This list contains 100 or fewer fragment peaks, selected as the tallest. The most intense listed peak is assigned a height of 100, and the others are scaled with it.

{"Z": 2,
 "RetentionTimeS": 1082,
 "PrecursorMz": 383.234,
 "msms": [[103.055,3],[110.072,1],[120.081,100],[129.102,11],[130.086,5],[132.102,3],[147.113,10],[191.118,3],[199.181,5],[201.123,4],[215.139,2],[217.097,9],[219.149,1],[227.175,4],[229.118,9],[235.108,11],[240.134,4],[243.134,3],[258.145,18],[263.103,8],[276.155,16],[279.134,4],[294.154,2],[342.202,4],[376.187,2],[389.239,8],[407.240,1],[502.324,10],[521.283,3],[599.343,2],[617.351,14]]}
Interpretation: VGHINII, 0.70
Matched peaks: y1 at 132.102, b3 at 294.154, b4 at 407.240, b5 at 521.283, y2-H2O at 227.175, y3-NH3 at 342.202, b6-NH3 at 617.351, a2 at 129.102, immonium H at 110.072

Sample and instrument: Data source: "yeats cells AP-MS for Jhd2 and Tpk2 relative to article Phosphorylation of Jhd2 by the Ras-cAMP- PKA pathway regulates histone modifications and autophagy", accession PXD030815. The material is from Saccharomyces cerevisiae. Recorded for this sample: material: affinity-purified protein complexes from cell lysate; medium: YPD rich medium; time: grown to OD600 1.0; extract: anti-FLAG or IgG bead affinity purification, on-bead trypsin digest. Protease: trypsin. These are HCD spectra acquired on Q Exactive HF.